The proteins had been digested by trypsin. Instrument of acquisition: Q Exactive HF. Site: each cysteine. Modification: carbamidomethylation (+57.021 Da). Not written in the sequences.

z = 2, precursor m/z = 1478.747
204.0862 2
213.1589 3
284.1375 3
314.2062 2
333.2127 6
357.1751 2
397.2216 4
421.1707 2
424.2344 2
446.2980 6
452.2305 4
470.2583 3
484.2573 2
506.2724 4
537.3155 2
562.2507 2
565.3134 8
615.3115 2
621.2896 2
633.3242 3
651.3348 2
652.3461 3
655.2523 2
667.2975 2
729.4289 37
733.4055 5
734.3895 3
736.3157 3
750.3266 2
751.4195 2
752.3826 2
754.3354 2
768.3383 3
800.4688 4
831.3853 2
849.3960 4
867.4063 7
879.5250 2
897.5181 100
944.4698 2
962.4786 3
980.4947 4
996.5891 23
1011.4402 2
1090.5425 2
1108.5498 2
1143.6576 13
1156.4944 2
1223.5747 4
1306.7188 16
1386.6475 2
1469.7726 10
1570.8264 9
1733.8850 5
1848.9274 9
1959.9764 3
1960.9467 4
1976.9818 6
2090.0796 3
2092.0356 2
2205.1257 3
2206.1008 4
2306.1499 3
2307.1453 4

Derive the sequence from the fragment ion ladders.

Neutral precursor mass: 2955.479 Da, from m/z 1478.747 at charge 2+.

The y-ion series, read from the C-terminus, with a start of 19.018 (water plus a proton):
y? 333.2127: +314.1949 = unidentified residues
y? 446.2980: +113.0853 = L/I
y? 729.4289: +283.1309 = a gap consistent with P + W
y? 800.4688: +71.0399 = A
y? 897.5181: +97.0493 = P
y? 996.5891: +99.0710 = V
y? 1143.6576: +147.0685 = F
y? 1306.7188: +163.0612 = Y
y? 1469.7726: +163.0538 = Y
y? 1570.8264: +101.0538 = T
y? 1733.8850: +163.0586 = Y
y? 1848.9274: +115.0424 = D
y? 1976.9818: +128.0544 = Q
y? 2090.0796: +113.0978 = L/I
y? 2306.1499: +216.0703 = a gap consistent with D + T, or E + S
Delta mass, final y ion to intact peptide (MH+): 650.34 = unidentified residues

b ions, from the N-terminus, starting at a proton (1.007):
b2 213.1589: +212.1516 = a gap consistent with L/I + V
b3 314.2062: +101.0473 = T
b? 651.3348: +337.1286 = unidentified residues
b? 752.3826: +101.0478 = T
b? 867.4063: +115.0237 = D
b? 980.4947: +113.0884 = L/I
b? 1108.5498: +128.0551 = Q
b? 1223.5747: +115.0249 = D
b? 1386.6475: +163.0728 = Y

The steps fix {212.1516}T{337.1286}TDLQDYTYYFVPA{283.1309}L{314.1949}, where a mass stands for residues that they leave open. L is written for L/I.

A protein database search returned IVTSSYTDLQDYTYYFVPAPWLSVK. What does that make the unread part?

212.1516 = IV (calculated 212.152)
337.1286 = SSY (calculated 337.127)
283.1309 = PW (calculated 283.132)
314.1949 = SVK (calculated 314.195)
Its calculated mass is 2955.458 Da, and the precursor gives 2955.479.

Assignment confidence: probable
Interpreted peaks: 333.2127 y3 | 446.2980 y4 | 729.4289 y6 | 800.4688 y7 | 897.5181 y8 | 996.5891 y9 | 1143.6576 y10 | 1306.7188 y11 | 1469.7726 y12 | 1570.8264 y13 | 1733.8850 y14 | 1848.9274 y15 | 1976.9818 y16 | 2090.0796 y17 | 2306.1499 y19 | 213.1589 b2 | 314.2062 b3 | 651.3348 b6 | 752.3826 b7 | 867.4063 b8 | 980.4947 b9 | 1108.5498 b10 | 1223.5747 b11 | 1386.6475 b12 | 1959.9764 y16-17 | 470.2583 b5-18 | 633.3242 b6-18 | 849.3960 b8-18 | 962.4786 b9-18 | 1090.5425 b10-18 | 284.1375 int. PW | 357.1751 int. DLQ | 397.2216 int. PWL | 452.2305 int. PAPW | 484.2573 int. PWLS | 565.3134 int. PAPWL | 652.3461 int. PAPWLS | 2307.1453 y19 iso1